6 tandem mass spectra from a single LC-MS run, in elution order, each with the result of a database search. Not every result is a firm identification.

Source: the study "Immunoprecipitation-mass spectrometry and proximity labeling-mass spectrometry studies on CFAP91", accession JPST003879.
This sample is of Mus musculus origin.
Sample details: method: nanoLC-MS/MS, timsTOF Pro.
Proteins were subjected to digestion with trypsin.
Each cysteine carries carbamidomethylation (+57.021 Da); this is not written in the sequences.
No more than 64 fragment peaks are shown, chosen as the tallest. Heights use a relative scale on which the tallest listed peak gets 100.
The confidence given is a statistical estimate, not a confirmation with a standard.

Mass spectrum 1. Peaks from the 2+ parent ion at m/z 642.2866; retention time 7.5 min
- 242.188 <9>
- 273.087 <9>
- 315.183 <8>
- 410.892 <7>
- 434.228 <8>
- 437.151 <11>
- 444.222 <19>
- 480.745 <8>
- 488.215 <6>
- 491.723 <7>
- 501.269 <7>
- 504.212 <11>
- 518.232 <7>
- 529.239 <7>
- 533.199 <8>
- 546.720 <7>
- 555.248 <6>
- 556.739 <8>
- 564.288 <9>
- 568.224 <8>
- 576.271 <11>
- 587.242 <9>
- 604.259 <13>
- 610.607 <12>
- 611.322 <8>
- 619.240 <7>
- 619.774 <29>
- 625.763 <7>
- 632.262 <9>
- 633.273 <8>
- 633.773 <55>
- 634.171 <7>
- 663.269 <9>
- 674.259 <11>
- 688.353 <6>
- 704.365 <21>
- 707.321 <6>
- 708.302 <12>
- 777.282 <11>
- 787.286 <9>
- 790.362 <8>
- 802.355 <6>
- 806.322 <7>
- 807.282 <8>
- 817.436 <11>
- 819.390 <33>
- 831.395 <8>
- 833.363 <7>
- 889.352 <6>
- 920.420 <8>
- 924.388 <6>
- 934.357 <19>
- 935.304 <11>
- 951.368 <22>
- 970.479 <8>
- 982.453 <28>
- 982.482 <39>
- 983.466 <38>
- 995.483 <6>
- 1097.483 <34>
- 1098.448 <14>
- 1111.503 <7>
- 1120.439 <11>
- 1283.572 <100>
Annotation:
  633.77 parent-NH3++
  1097.48 y_8+
  819.39 y_6+
  982.45 y_7+
  951.37 b_7+
  704.37 y_5+
  444.22 y_3-H2O+
  576.27 y_4+
  633.27 parent-H2O++
Sequences that fit:
1. WDYDKNEWK (0.99)
Modified residues: none | Error: -2.5 ppm | Protein's organism: Mus musculus

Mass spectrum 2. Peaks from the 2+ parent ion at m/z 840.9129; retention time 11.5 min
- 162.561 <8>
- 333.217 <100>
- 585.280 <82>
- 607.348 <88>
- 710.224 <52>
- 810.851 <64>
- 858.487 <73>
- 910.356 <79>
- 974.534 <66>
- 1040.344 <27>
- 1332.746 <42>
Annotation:
  333.22 y_3+
  910.36 b_8+
  858.49 y_8+
Sequences that fit:
1. LFASCEDSEPLVSVK (0.60)

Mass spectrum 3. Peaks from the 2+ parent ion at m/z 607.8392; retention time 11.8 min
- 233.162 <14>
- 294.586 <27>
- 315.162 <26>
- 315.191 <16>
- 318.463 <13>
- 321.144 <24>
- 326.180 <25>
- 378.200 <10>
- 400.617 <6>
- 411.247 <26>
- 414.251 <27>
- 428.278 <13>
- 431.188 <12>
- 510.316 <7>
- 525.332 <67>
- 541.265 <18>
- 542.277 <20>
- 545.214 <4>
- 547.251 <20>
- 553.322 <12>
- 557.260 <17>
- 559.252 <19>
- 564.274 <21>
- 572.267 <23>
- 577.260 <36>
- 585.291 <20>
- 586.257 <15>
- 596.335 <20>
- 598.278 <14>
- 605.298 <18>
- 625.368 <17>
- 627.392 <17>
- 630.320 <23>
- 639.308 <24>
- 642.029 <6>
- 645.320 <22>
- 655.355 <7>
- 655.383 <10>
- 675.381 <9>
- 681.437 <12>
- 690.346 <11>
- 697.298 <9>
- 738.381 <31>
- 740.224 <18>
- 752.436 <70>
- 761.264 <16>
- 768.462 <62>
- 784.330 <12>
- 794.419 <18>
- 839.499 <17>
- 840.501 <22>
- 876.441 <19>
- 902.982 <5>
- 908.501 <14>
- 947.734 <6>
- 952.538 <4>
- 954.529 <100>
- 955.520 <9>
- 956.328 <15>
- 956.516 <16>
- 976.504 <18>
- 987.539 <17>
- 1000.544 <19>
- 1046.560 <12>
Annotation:
  954.53 y_10+
  525.33 y_5+
  768.46 y_8+
  411.25 y_9-H2O++
  839.50 y_9+
  233.16 a_2+
  681.44 y_7+
  690.35 b_7+
Sequences that fit:
1. LFDASGVPIPAK (0.90)
Modified residues: none | Error: -5.6 ppm | Protein's organism: Mus musculus

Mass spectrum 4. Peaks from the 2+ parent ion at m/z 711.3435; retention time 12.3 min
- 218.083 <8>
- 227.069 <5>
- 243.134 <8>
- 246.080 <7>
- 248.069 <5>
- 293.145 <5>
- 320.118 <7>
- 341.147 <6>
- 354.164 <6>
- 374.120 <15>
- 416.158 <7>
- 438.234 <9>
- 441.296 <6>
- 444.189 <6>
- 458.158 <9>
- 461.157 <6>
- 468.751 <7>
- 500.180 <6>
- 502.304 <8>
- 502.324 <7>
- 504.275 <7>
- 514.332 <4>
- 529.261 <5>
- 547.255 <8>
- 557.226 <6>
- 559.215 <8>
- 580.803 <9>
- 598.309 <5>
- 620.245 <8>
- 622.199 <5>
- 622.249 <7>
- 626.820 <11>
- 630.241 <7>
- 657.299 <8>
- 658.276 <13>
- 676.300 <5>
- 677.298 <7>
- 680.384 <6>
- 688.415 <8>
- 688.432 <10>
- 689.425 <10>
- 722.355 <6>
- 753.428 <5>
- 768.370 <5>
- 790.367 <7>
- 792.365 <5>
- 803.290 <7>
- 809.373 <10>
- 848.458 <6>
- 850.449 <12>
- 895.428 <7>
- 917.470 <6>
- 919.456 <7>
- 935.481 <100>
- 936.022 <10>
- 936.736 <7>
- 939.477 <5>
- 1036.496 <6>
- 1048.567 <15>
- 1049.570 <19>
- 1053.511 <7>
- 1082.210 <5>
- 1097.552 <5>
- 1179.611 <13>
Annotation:
  935.48 y_8+
  1049.57 y_9+ isotope
  1048.57 y_9+
  374.12 b_3+
  688.43 y_6+
  580.80 y_10-NH3++
  502.32 y_4+
  803.29 b_7-H2O+
  848.46 y_7+
  917.47 y_8-H2O+
  227.07 b_2-H2O+
Sequences that fit:
1. DEELSCSVLELK (0.90)
Modified residues: only the fixed ones | Error: -2.2 ppm

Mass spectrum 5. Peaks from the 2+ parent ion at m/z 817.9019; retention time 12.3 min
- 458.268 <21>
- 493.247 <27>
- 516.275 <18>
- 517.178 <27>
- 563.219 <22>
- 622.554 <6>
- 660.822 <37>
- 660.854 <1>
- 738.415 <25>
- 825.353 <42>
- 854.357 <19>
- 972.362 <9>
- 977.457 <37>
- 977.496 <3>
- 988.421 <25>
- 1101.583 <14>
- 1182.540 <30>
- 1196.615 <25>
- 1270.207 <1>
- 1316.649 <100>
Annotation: -
Sequences that fit: no reliable match

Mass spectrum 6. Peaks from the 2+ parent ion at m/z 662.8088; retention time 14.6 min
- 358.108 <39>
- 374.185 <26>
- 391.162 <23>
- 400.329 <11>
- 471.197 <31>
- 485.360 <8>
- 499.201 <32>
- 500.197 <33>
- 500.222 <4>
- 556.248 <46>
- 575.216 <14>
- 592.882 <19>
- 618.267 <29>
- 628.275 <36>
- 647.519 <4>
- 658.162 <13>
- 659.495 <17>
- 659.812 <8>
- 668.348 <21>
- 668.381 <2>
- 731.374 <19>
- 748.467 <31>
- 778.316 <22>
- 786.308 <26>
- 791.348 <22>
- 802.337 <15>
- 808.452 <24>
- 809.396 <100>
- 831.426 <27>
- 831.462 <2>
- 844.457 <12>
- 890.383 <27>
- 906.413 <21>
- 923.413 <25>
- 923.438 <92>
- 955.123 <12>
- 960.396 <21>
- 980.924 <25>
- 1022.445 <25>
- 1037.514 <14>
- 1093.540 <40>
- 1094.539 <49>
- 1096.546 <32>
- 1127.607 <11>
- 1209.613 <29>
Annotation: -
Sequences that fit: unassigned